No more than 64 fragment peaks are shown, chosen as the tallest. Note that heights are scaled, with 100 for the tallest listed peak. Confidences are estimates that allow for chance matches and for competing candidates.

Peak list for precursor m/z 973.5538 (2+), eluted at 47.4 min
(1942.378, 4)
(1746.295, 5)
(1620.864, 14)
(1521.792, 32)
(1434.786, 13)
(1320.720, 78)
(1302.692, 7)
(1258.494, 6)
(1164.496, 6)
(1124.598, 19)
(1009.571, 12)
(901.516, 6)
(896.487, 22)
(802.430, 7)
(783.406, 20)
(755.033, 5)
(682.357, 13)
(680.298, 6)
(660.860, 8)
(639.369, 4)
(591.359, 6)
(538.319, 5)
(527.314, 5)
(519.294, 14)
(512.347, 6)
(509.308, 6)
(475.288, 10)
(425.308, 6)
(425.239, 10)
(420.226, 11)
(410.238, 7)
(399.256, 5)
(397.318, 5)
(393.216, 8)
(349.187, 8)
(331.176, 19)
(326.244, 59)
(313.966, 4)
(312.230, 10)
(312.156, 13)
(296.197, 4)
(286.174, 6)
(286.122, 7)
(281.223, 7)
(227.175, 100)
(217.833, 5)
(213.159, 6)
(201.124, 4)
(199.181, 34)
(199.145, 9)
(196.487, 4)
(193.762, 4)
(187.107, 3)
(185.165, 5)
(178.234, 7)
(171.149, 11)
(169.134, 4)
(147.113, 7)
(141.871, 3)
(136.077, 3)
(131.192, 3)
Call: LLVVSNPVDILTYVAW[+15.9949]K
Assignment confidence: 0.80
Next best: LIVVSNPVDILTYVAW[+15.9949]K (0.10)
The I/L forms fit the peaks equally well.
Peak annotations (first sequence): y1 147.113, y2 349.187, y3 420.226, y4 519.294, y5 682.357, y6 783.406, y7 896.487, y8 1009.571, y9 1124.598, y11 1320.720, y11(2+) 660.860, y13 1521.792, y14 1620.864, b2 227.175, b3 326.244, b4 425.308, b5 512.347, y2-H2O 331.176, y14-NH3(2+) 802.430, a2 199.181, a4 397.318, internal VV-CO 171.149, internal LV-CO 185.165, internal VS 187.107, internal VV 199.145, internal LV 213.159, internal VVS 286.174, internal PVD 312.156, internal LVV 312.230, internal PVDI 425.239, internal PVDILT 639.369, imm(Y) 136.077

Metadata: Sample details: material: aldolase protein. The proteins were cleaved with trypsin. Fragmentation by HCD.